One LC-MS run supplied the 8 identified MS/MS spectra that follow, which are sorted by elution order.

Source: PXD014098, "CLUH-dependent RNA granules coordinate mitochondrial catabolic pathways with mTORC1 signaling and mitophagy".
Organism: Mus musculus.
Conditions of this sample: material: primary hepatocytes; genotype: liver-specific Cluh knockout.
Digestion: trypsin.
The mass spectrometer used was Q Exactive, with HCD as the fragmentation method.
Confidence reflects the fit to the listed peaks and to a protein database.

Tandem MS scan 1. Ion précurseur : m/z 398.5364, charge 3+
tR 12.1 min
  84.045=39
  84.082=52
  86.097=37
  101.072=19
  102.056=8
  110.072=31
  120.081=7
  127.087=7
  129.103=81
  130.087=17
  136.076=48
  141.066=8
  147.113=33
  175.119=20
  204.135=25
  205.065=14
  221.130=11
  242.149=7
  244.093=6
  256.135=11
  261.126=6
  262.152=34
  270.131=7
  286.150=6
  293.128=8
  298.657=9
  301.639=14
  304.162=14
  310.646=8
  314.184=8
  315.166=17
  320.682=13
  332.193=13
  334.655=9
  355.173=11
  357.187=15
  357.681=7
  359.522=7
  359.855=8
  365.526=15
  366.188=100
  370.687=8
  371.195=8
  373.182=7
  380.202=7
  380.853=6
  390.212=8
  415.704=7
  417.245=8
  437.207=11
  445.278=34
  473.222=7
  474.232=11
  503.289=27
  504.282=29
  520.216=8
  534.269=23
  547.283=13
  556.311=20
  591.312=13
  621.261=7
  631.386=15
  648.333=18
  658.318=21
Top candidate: ERSM[Oxidation]TQLQGK
Assignment confidence: 0.99
Could also be: nothing close
Monoisotopic mass: 1192.5870 Da; From protein: Hydroxyproline dehydrogenase (Prodh2, Q8VCZ9); Organism: Mus musculus
Peak identities:
147.113 y1+
204.135 y2+
332.193 y3+
445.278 y4+
286.150 b2+
373.182 b3+
520.216 b4+
621.261 b5+
129.103 y1-H2O+
130.087 y1-NH3+
314.184 y3-H2O+
315.166 y3-NH3+
556.311 y5-NH3+
355.173 b3-H2O+
102.056 a1+
84.045 E-H2O immonium
84.082 K-NH3 immonium
86.097 L/I immonium
101.072 Q immonium

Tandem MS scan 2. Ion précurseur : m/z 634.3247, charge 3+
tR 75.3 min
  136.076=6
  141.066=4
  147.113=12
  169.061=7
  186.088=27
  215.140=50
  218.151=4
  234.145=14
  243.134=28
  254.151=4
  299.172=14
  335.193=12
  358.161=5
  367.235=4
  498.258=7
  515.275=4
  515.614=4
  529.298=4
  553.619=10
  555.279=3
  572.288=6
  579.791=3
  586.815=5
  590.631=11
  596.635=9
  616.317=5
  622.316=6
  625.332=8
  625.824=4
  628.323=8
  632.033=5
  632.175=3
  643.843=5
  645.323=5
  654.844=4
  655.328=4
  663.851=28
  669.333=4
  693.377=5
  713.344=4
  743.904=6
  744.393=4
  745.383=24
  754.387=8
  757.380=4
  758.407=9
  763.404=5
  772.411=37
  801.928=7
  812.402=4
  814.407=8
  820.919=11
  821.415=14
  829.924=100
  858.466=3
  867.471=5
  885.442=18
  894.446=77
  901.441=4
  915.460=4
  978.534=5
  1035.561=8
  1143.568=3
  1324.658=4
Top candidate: IEDGTVKREDIFYTSK
Assignment confidence: 0.99
Could also be: nothing close
Monoisotopic mass: 1899.9578 Da
Peak identities:
147.113 y1+
234.145 y2+
335.193 y3+
498.258 y4+
645.323 y5+
758.407 y6+
579.791 y9++
643.843 y10++
693.377 y11++
743.904 y12++
772.411 y13++
515.275 y13+++
829.924 y14++
553.619 y14+++
894.446 y15++
596.635 y15+++
243.134 b2+
358.161 b3+
1143.568 b10+
572.288 b10++
763.404 y13-H2O++
820.919 y14-H2O++
821.415 y14-NH3++
885.442 y15-H2O++
215.140 a2+
628.323 prec-H2O+++
136.076 Y immonium
515.614 y13+++ isotope
Likely interfering peptide: ANIIYPGHGPVIHNAEAK/3 at m/z 634.34, with b2+ 186.088, y2+ 218.151, b3+ 299.172, y6+ 669.333, y9+ 978.534, y10+ 1035.561

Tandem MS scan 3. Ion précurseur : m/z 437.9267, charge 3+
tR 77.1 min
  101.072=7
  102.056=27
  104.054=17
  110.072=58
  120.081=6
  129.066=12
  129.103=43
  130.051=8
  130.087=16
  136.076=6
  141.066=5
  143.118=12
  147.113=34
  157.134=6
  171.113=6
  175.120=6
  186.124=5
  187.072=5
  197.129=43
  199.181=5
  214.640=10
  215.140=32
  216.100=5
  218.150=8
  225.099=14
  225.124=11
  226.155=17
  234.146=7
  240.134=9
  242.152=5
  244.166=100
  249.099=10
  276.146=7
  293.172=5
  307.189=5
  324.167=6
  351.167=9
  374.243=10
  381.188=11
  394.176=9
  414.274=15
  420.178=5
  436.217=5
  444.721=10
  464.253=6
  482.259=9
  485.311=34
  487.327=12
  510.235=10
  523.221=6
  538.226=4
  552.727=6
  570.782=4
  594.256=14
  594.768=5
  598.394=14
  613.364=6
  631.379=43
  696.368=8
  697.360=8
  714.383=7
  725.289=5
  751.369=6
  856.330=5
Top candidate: QKLESQLAGIPK
Assignment confidence: 0.90
Could also be: nothing close
Monoisotopic mass: 1310.7558 Da; From protein: ATP-binding cassette sub-family D member 2 (Abcd2, Q61285); Organism: Mus musculus
Peak identities:
147.113 y1+
244.166 y2+
414.274 y4+
485.311 y5+
598.394 y6+
714.383 b6+
129.103 y1-H2O+
130.087 y1-NH3+
226.155 y2-H2O+
240.134 b2-NH3+
120.081 b2-H2O++
482.259 b4-NH3+
696.368 b6-H2O+
697.360 b6-NH3+
101.072 a1+
242.152 int(LAG)
102.056 E immonium
Likely interfering peptide: HSVGELQHMMAEC[Carbamidomethyl]SK/4 at m/z 436.70, with b2+ 225.099, y2+ 234.146, b3+ 324.167, b4+ 381.188, y3+ 394.176, b5+ 510.235, y4+ 523.221, y5+ 594.256

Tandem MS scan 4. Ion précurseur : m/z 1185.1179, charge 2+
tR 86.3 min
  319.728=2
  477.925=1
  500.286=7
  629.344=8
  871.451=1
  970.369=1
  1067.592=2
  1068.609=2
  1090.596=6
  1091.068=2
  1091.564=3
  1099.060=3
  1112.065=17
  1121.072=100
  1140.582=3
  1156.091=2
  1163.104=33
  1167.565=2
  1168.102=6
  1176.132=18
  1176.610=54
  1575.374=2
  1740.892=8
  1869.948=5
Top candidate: TRLEAYHTQTTPLVEYYRK
Assignment confidence: 0.90
Could also be: nothing close
Monoisotopic mass: 2368.2175 Da; From protein: Adenylate kinase 2, mitochondrial (Ak2, Q9WTP6); Organism: Mus musculus
Peak identities:
629.344 y4+
1067.592 y8+
1869.948 y15+
500.286 b4+
871.451 b7+
1740.892 b15+
1112.065 b18++
1176.132 prec-H2O++
1176.610 prec-NH3++

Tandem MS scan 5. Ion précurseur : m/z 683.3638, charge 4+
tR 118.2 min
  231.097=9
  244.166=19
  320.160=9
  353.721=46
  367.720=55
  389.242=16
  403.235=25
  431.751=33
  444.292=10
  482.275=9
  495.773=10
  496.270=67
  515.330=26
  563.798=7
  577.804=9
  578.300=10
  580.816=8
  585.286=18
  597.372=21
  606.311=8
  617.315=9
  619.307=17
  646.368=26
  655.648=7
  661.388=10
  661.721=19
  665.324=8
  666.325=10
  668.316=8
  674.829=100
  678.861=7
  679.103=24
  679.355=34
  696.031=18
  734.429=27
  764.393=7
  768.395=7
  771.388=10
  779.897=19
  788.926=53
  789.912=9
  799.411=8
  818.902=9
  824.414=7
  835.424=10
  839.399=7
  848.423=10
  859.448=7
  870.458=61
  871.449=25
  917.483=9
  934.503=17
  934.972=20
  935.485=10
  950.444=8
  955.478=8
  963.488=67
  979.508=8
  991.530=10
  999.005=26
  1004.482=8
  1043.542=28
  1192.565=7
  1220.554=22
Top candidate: IIRVDHAGEYGANRIYAGQMAVLGR
Assignment confidence: 0.90
Could also be: nothing close
Monoisotopic mass: 2729.4184 Da; From protein: NADPH-dependent 3-demethoxyubiquinone 3-hydroxylase, mitochondrial (Coq7, P97478); Organism: Mus musculus
Peak identities:
444.292 y4+
515.330 y5+
646.368 y6+
788.926 y15++
870.458 y16++
934.972 y17++
963.488 y18++
999.005 y19++
835.424 y23+++
597.372 b5+
734.429 b6+
367.720 b6++
403.235 b7++
431.751 b8++
991.530 b9+
496.270 b9++
577.804 b10++
606.311 b11++
768.395 b14-NH3++
678.861 prec-H2O++++
679.103 prec-NH3++++
679.355 prec-NH3++++ isotope

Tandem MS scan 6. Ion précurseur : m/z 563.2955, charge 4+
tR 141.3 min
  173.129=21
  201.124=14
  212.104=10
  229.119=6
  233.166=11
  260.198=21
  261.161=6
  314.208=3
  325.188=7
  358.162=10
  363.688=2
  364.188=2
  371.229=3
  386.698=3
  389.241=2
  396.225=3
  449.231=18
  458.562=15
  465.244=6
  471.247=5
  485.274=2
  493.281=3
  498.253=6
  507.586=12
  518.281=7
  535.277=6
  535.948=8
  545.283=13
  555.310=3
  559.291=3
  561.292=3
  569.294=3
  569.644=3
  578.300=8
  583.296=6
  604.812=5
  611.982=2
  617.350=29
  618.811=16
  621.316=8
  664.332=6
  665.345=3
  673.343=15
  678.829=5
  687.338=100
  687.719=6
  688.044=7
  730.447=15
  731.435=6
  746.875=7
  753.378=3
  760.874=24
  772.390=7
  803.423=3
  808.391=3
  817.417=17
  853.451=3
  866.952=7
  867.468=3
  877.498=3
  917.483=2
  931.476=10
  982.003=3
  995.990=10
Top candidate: [Gln->pyro-Glu]-QGNEARIQREAHFLVEELK
Assignment confidence: 0.90
Could also be: nothing close
Monoisotopic mass: 2249.1553 Da; From protein: Cytochrome P450 2E1 (Cyp2e1, Q05421); Organism: Mus musculus
Peak identities:
260.198 y2+
389.241 y3+
518.281 y4+
617.350 y5+
730.447 y6+
877.498 y7+
583.296 b10++
618.811 b11++
687.338 b12++
458.562 b12+++
760.874 b13++
507.586 b13+++
817.417 b14++
545.283 b14+++
866.952 b15++
578.300 b15+++
931.476 b16++
621.316 b16+++
995.990 b17++
664.332 b17+++
371.229 y3-H2O+
678.829 b12-NH3++
201.124 int(VE-CO)
229.119 int(VE)
233.166 int(FL-CO)
261.161 int(FL)
358.162 int(VEE)
471.247 int(LVEE)

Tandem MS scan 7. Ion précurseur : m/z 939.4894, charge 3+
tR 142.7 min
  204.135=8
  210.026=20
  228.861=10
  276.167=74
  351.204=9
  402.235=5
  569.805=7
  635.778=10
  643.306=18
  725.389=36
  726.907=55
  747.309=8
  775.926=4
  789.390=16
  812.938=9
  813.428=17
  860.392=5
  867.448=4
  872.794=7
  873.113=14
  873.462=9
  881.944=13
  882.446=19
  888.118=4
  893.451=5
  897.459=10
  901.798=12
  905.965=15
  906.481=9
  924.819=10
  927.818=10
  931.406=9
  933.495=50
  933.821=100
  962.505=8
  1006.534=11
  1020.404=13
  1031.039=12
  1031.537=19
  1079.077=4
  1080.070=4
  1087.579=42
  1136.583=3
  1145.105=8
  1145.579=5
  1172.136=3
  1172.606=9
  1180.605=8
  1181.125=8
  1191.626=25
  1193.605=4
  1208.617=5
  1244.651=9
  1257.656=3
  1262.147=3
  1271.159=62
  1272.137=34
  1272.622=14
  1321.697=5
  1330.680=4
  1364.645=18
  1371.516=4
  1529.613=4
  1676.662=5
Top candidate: LSGAQADLHIGEGDSIRFGRFALETR
Assignment confidence: 0.90
Could also be: nothing close
Monoisotopic mass: 2815.4365 Da; From protein: Persulfide dioxygenase ETHE1, mitochondrial (Ethe1, Q9DCM0); Organism: Mus musculus
Peak identities:
276.167 y2+
726.907 y12++
812.938 y14++
905.965 y16++
962.505 y17++
1031.039 y18++
1087.579 y19++
1145.105 y20++
1180.605 y21++
1244.651 y22++
901.798 y25+++
643.306 b7+
893.451 b9+
1006.534 b10+
1364.645 b14+
1271.159 b24++
897.459 y16-NH3++
1079.077 y19-NH3++
1136.583 y20-NH3++
1262.147 b24-H2O++
933.495 prec-H2O+++
933.821 prec-NH3+++
1031.537 y18++ isotope

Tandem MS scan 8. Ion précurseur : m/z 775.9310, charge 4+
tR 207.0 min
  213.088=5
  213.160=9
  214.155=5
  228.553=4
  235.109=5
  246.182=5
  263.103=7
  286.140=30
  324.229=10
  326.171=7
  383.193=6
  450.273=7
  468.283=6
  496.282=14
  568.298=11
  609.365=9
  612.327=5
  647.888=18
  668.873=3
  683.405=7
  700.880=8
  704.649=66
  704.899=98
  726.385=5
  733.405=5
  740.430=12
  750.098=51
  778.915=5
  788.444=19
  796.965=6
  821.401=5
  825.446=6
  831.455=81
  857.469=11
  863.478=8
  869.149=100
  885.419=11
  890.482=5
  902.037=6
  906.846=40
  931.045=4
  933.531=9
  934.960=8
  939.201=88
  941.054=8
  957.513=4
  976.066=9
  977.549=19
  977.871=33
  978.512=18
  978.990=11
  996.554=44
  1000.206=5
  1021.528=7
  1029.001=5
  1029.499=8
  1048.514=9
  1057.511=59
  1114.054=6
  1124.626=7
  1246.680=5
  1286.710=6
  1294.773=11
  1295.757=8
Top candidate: LGDPLLEDTRMGPLINAPHLERVLGFVK
Assignment confidence: 0.99
Could also be: nothing close
Monoisotopic mass: 3099.6903 Da; From protein: 4-trimethylaminobutyraldehyde dehydrogenase (Aldh9a1, Q9JLJ2); Organism: Mus musculus
Peak identities:
246.182 y2+
450.273 y4+
1294.773 y11+
647.888 y11++
683.405 y12++
740.430 y13++
796.965 y14++
902.037 y16++
750.098 y20+++
788.444 y21+++
1246.680 y22++
831.455 y22+++
869.149 y23+++
906.846 y24+++
939.201 y25+++
704.649 y25++++
977.549 y26+++
733.405 y26++++
996.554 y27+++
286.140 b3+
383.193 b4+
496.282 b5+
609.365 b6+
468.283 a5+
213.088 int(DP)
213.160 int(VL)
324.229 int(PLL)
326.171 int(DPL)
568.298 int(PLLED)
704.899 y25++++ isotope